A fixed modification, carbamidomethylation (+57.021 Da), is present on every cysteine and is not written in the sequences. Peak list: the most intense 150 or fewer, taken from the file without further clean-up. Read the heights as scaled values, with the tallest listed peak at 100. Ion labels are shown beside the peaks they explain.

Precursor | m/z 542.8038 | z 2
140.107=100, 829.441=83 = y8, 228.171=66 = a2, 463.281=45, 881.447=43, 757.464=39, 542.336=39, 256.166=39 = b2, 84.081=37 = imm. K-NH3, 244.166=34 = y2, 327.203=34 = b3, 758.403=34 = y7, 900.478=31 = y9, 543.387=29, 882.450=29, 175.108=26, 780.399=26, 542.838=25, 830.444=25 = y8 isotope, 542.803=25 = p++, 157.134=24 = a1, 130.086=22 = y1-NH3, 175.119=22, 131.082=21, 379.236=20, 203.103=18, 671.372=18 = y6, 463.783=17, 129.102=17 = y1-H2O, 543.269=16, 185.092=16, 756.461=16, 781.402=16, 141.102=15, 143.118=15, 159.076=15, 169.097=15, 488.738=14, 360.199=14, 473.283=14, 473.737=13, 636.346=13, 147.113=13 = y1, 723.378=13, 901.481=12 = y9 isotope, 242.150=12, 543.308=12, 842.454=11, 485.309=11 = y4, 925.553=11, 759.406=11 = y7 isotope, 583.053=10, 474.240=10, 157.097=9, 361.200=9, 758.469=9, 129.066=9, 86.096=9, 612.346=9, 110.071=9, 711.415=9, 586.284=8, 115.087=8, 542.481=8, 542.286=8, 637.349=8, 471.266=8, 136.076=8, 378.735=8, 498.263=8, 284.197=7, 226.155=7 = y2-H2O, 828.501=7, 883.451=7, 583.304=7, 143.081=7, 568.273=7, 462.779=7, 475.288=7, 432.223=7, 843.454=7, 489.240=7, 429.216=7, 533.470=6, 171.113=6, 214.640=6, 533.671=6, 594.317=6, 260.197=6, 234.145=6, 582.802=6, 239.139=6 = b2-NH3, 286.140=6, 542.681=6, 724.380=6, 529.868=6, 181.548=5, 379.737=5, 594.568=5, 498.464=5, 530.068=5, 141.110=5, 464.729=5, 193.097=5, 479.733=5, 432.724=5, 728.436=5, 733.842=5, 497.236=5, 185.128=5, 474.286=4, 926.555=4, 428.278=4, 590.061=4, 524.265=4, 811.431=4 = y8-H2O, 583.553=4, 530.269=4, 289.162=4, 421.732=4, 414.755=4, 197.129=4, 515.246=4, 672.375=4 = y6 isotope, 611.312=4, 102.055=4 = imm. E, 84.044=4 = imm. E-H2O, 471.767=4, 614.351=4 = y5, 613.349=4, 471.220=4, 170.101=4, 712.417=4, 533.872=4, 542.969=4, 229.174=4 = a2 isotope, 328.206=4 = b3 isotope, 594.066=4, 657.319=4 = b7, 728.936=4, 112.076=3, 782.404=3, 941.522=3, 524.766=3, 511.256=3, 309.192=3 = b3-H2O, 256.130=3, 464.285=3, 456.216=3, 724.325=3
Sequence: K[Propionyl]AASGEGK[Propionyl]PK
Estimated confidence: 0.90
Elemental formula: C47H81N13O16
Explained intensity: 32%
Bonds covered: 9 of 9
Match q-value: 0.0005
Species: Homo sapiens
Observed mass: 1083.593 Da
Order not fixed by the main ion series: none

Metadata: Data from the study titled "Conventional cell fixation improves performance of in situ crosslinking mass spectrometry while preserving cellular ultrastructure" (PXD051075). The study's record names Escherichia coli and Homo sapiens. Experimental condition: strain: A549; material: cells; treatment: 4% formaldehyde fixation; dose: 1 mM labeling reagent; time: 30 min labeling; medium: Ham's F-12K with 10% FBS. The protease here was trypsin. The instrument was Orbitrap Eclipse, and the fragmentation method was HCD.